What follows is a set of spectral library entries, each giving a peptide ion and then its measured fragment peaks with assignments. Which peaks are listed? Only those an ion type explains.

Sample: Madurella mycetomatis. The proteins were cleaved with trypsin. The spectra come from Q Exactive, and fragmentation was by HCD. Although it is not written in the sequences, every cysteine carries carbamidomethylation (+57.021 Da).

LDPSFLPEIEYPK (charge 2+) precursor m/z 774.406
147.113 151 y(1)
201.124 109 a(2)
226.154 85 y(2)-H2O
229.117 82 b(2)
244.165 610 y(2)
314.150 608 internal-PSF-H2O
332.161 604 internal-PSF
340.186 387 internal-LPE
407.232 339 y(3)
445.247 126 internal-PSFL
469.230 650 internal-PEIE
518.257 90 y(4)-H2O
536.267 163 y(4)
632.295 367 internal-PEIEY
649.355 191 y(5)
671.334 121 internal-PSFLPE
875.453 999 y(7)
988.539 195 y(8)
1135.590 106 y(9)
1222.622 197 y(10)
Assignment confidence: high, 99%

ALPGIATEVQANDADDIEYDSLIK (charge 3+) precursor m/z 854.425
147.113 226 y(1)
157.134 403 a(2)
185.128 134 b(2)
260.197 247 y(2)
268.165 639 internal-LPG
284.124 177 internal-ATE-H2O
298.139 137 internal-DSL-H2O
301.114 224 internal-AND
302.099 142 internal-DAD
302.135 120 internal-ATE
311.207 197 a(4)
316.150 117 internal-DSL
339.203 595 b(4)
348.117 152 internal-YDS-H2O
366.130 174 internal-YDS
373.281 101 y(3)
401.205 99 internal-ATEV
417.126 114 internal-DADD
429.174 99 internal-QAND
460.313 521 y(4)
495.173 115 internal-EYDS
569.293 716 internal-PGIATE
575.341 291 y(5)
738.401 592 y(6)
849.437 205 y(7)-H2O
867.447 999 y(7)
1095.562 270 y(9)
1210.584 303 y(10)
1281.623 160 y(11)
1396.645 111 y(12)
1581.742 101 b(16)
Assignment confidence: high, 99%

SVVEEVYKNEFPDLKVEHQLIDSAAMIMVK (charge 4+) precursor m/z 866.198
147.113 175 y(1)
159.113 999 a(2)
187.108 539 b(2)
201.123 181 internal-VE-CO
213.087 118 internal-PD
217.136 77 internal-MI-CO
229.119 249 internal-VE
242.150 142 internal-QL
244.093 60 internal-NE
245.132 60 internal-MI
246.181 194 y(2)
259.093 131 internal-EE
286.175 149 b(3)
292.165 132 internal-YK
326.171 70 internal-PDL
345.141 76 internal-DSAA
355.234 65 internal-QLI
358.160 357 internal-VEE
377.221 245 y(3)
391.159 89 internal-NEF
415.220 67 b(4)
454.269 64 internal-PDLK
457.230 116 internal-VVEE
474.245 138 y(9)-H2O++
490.304 110 y(4)
526.251 77 b(5)-H2O
544.260 110 b(5)
621.351 54 y(5)
643.332 80 b(6)
692.385 87 y(6)
833.410 70 y(8)-NH3
850.454 138 y(8)
965.480 244 y(9)
1060.582 97 y(19)-H2O++
1069.560 52 y(19)++
1078.570 182 y(10)
1177.575 171 b(10)
1191.652 102 y(11)
1264.643 53 y(22)++
Assignment confidence: high, 99%

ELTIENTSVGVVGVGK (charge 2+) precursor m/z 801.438
147.113 158 y(1)
204.134 455 y(2)
215.139 999 a(2)
225.123 381 b(2)-H2O
243.133 653 b(2)
244.129 214 internal-SVG
326.170 720 b(3)-H2O
344.181 347 b(3)
360.224 614 y(4)
401.240 235 y(9)++
443.253 157 y(10)-NH3++
459.292 592 y(5)
615.381 444 y(7)
714.454 167 y(8)
1145.623 281 y(12)
Assignment confidence: high, 98%